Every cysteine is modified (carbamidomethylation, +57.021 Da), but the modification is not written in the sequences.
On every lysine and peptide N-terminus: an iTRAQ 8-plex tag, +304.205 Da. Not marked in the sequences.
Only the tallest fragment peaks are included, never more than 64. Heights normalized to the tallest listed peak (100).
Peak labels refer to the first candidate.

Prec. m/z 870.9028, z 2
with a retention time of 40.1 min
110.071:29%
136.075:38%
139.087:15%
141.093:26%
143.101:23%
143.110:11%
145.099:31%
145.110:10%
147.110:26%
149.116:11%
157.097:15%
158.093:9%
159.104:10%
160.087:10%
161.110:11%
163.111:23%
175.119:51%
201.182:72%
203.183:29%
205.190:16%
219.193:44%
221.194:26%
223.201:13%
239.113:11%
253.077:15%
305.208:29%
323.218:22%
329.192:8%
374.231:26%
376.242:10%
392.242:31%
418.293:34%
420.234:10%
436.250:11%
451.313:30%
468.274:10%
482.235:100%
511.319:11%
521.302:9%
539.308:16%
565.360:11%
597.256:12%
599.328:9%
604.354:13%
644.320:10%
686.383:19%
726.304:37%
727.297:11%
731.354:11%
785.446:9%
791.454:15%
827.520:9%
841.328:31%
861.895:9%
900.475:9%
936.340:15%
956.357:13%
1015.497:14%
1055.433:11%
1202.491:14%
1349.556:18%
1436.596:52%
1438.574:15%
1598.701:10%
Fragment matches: 482.235 y4 | 175.119 y1 | 136.075 imm Y | 726.304 y6 | 841.328 y7 | 392.242 b1 | 686.383 b3 | 1349.556 y11 | 539.308 b2 | 1202.491 y10 | 1015.497 b6 | 956.357 y8 | 597.256 y5 | 1055.433 y9 | 511.319 a2 | 861.895 precursor-H2O^2 | 785.446 b4 | 521.302 b2-H2O | 158.093 y1-NH3 | 900.475 b5
Likeliest peptide: SFFVDDEDSGYR, 0.99
Calculated mass: 1739.7945 Da | Source protein: Fibrinogen C-terminal domain-containing protein (C7M84_004215, A0A423TL56) | Protein positions: 730-741 | Residues whose order the peaks leave open: S9-Y11

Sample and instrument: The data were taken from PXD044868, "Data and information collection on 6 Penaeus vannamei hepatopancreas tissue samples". The sample comes from Penaeus vannamei. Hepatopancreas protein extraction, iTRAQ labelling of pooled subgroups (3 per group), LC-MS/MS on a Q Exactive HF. Experimental condition: material: hepatopancreas; treatment: white spot syndrome virus infection; time: 12 h post infection. The proteins underwent trypsin digestion. Measurements were performed with Q Exactive HF as the instrument.